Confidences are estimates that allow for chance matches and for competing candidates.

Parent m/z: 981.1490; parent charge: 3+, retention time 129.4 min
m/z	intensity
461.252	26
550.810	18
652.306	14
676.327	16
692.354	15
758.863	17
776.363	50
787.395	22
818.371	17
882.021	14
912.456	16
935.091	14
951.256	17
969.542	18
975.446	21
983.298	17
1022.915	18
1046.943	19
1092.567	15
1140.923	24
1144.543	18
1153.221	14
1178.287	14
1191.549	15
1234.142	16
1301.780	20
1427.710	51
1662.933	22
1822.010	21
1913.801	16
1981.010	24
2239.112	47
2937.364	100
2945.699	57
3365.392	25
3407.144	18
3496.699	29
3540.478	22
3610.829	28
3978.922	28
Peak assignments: 776.363 [y7] | 1191.549 [y22(2+)] | 461.252 [b4] | 676.327 [y12-NH3(2+)]
Top hit: LM[+15.9949]TVVSGPDPVNTVFLNFM[+15.9949]AVQDDTAK
Conf.: tentative
Neutral mass: 2940.425 Da

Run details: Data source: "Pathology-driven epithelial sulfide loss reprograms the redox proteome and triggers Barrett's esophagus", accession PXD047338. The sample material stems from Homo sapiens. Sample conditions: material: esophageal biopsy. The digest was prepared with trypsin. The peptides were measured on timsTOF Pro 2.